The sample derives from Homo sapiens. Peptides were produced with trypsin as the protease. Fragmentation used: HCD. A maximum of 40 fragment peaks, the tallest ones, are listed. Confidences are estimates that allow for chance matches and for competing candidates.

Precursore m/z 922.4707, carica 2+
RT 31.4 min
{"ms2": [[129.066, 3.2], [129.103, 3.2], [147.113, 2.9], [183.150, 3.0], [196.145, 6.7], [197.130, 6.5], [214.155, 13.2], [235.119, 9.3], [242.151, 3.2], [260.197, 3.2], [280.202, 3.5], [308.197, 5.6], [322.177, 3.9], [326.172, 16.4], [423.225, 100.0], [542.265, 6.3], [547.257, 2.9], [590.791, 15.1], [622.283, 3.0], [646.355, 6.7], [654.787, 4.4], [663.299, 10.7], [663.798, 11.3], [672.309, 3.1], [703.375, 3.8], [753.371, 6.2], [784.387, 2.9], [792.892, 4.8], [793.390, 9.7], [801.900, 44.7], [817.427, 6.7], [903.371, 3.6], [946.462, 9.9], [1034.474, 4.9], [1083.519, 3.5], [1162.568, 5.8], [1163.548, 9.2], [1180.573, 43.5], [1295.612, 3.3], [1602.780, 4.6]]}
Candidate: QIPPLDPHENGNNGTIK
Estimated confidence: 99%
Competing matches: none in contention
Modifications: none | Monoisotopic mass: 1842.9224 Da | Share of listed intensity explained: 82% | Bonds covered: 10 of 16 | Observed mass: 1842.927 Da
Ion assignments: 129.10 is y1-H2O | 147.11 is y1 | 214.16 is a2 | 235.12 is int(PH) | 242.15 is b2 | 260.20 is y2 | 308.20 is int(IPP) | 322.18 is b3-NH3 | 326.17 is int(PLD) | 423.23 is int(PPLD) | 542.27 is y10++ | 590.79 is y11++ | 646.36 is y6 | 703.38 is y7 | 753.37 is y14++ | 792.89 is y15-H2O++ | 793.39 is y15-NH3++ | 801.90 is y15++ | 946.46 is y9 | 1083.52 is y10 | 1162.57 is y11-H2O | 1163.55 is y11-NH3 | 1180.57 is y11 | 1295.61 is y12 | 1602.78 is y15